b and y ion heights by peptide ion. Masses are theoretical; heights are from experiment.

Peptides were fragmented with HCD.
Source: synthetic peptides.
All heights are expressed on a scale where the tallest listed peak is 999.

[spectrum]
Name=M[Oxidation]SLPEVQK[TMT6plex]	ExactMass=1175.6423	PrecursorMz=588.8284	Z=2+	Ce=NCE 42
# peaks
peak 235.075 / 999 = b2
peak 829.498 / 819 = y5
peak 376.276 / 699 = y1
peak 504.334 / 689 = y2
peak 603.403 / 569 = y3
peak 348.159 / 490 = b3
peak 732.445 / 250 = y4
peak 415.253 / 110 = y5++
peak 942.582 / 20 = y6

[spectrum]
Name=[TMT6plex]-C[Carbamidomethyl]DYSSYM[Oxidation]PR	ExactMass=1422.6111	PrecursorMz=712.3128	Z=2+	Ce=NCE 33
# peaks
peak 505.228 / 999 = b2
peak 1005.419 / 350 = b6
peak 842.355 / 340 = b5
peak 919.398 / 240 = y7
peak 272.172 / 230 = y2
peak 390.201 / 230 = b1
peak 175.119 / 220 = y1
peak 1152.454 / 190 = b7
peak 668.291 / 170 = b3
peak 755.323 / 140 = b4
peak 756.334 / 110 = y6
peak 669.302 / 70 = y5
peak 1034.425 / 70 = y8
peak 582.270 / 40 = y4

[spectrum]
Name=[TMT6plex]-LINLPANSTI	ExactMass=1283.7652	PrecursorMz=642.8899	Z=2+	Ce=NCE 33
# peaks
peak 683.465 / 999 = b4
peak 570.381 / 330 = b3
peak 851.555 / 260 = b6
peak 233.150 / 150 = y2
peak 965.598 / 150 = b7
peak 602.314 / 100 = y6
peak 456.338 / 90 = b2
peak 343.254 / 80 = b1
peak 1052.630 / 60 = b8
peak 132.102 / 40 = y1

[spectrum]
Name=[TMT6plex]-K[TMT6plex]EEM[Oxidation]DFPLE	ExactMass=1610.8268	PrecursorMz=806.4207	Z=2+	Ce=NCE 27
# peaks
peak 554.291 / 999 = b5++
peak 627.826 / 849 = b6++
peak 732.894 / 579 = b8++
peak 358.197 / 549 = y3
peak 1254.644 / 290 = b6
peak 676.352 / 280 = b7++
peak 1107.576 / 200 = b5
peak 505.266 / 150 = y4
peak 261.145 / 60 = y2
peak 845.513 / 50 = b3
peak 587.428 / 40 = b1
peak 716.471 / 40 = b2
peak 496.778 / 30 = b4++
peak 148.060 / 10 = y1
peak 992.549 / 10 = b4

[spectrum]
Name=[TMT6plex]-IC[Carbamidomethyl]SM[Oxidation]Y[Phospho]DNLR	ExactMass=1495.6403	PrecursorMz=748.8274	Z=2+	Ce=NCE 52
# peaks
peak 175.119 / 999 = y1
peak 343.254 / 659 = b1
peak 402.246 / 579 = y3
peak 503.285 / 330 = b2
peak 590.317 / 230 = b3
peak 288.203 / 200 = y2
peak 737.352 / 70 = b4
peak 517.273 / 60 = y4
peak 760.303 / 20 = y5

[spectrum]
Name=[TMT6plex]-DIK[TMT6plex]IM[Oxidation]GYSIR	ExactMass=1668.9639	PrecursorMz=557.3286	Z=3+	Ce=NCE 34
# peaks
peak 175.119 / 999 = y1
peak 691.891 / 673 = b8++
peak 345.197 / 550 = b1
peak 464.815 / 377 = b4++
peak 408.273 / 336 = b3++
peak 748.433 / 306 = b9++
peak 648.375 / 285 = b7++
peak 663.394 / 214 = y9++
peak 538.333 / 184 = b5++
peak 595.320 / 184 = y5
peak 566.844 / 133 = b6++
peak 606.852 / 82 = y8++
peak 288.203 / 61 = y2
peak 458.281 / 51 = b2
peak 375.235 / 41 = y3
peak 742.355 / 41 = y6

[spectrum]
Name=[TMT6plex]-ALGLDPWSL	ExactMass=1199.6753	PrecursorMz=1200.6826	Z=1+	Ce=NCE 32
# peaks
peak 699.424 / 999 = b5
peak 471.313 / 150 = b3
peak 301.207 / 130 = b1
peak 584.397 / 130 = b4
peak 414.291 / 120 = b2
peak 502.266 / 40 = y4
peak 982.556 / 30 = b7
peak 796.477 / 20 = b6
peak 1069.588 / 20 = b8

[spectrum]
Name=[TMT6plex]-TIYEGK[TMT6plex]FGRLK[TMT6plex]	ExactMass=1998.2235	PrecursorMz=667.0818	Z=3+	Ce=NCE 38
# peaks
peak 632.419 / 999 = y7++
peak 331.218 / 799 = b1
peak 376.276 / 599 = y1
peak 778.472 / 599 = y9++
peak 835.014 / 599 = y10++
peak 444.302 / 400 = b2
peak 736.408 / 400 = b4
peak 489.360 / 200 = y2
peak 607.365 / 200 = b3
peak 755.943 / 200 = b9++

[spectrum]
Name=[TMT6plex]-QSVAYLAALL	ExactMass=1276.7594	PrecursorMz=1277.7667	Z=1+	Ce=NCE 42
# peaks
peak 445.261 / 999 = b2
peak 615.366 / 929 = b4
peak 544.329 / 759 = b3
peak 358.229 / 709 = b1
peak 778.430 / 340 = b5
peak 891.514 / 100 = b6
peak 962.551 / 40 = b7

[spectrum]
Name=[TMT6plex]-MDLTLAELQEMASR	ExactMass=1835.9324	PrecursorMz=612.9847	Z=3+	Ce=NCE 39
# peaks
peak 690.369 / 999 = b4
peak 721.330 / 679 = y6
peak 803.453 / 649 = b5
peak 175.119 / 589 = y1
peak 593.271 / 549 = y5
peak 1003.533 / 539 = b7
peak 464.229 / 480 = y4
peak 874.491 / 420 = b6
peak 476.238 / 390 = b2
peak 834.414 / 310 = y7
peak 963.456 / 260 = y8
peak 333.188 / 230 = y3
peak 262.151 / 200 = y2
peak 1034.494 / 200 = y9
peak 589.322 / 190 = b3
peak 482.232 / 100 = y8++

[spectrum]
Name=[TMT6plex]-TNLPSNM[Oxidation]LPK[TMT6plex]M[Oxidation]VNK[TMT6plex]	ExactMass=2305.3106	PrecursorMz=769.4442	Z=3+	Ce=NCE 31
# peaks
peak 558.345 / 999 = b3
peak 595.870 / 666 = y6++
peak 331.218 / 333 = b1
peak 445.261 / 333 = b2
peak 874.994 / 333 = y11++
peak 376.276 / 166 = y1
peak 490.319 / 166 = y2
peak 856.473 / 166 = b6
peak 1190.733 / 166 = y6